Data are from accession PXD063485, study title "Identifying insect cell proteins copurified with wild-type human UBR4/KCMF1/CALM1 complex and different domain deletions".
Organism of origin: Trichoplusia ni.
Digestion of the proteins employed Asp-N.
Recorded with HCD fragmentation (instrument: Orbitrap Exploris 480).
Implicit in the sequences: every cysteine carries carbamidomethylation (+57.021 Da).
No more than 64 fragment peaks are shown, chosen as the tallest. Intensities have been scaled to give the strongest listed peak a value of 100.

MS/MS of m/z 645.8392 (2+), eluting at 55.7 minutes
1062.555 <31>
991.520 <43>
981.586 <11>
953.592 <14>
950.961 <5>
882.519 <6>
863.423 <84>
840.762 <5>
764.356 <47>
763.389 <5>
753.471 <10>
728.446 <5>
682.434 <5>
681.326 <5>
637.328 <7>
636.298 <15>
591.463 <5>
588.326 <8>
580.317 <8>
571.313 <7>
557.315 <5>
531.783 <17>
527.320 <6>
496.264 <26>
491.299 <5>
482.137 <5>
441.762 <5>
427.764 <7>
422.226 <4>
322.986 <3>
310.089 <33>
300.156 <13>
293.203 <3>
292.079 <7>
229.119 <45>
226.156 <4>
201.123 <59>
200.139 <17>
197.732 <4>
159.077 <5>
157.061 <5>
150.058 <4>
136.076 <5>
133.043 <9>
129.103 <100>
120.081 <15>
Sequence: DLAKVQRAVCM
Match confidence: secure
Precursor error: +4.2 ppm | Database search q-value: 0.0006 | Neutral mass: 1289.664 Da
Peaks accounted for: immonium C(cam) 133.043, y1 150.058, int AK 200.139, a2 201.123, b2 229.119, y2-18 292.079, b3 300.156, y2 310.089, b8^2+ 441.762, b9^2+ 491.299, y8^2+ 496.264, b5 527.320, y9^2+ 531.783, b10^2+ 571.313, y10^2+ 588.326, y5 636.298, parent-17^2+ 637.328, y6 764.356, y7 863.423, b8 882.519, a9 953.592, b9 981.586, y8 991.520, y9 1062.555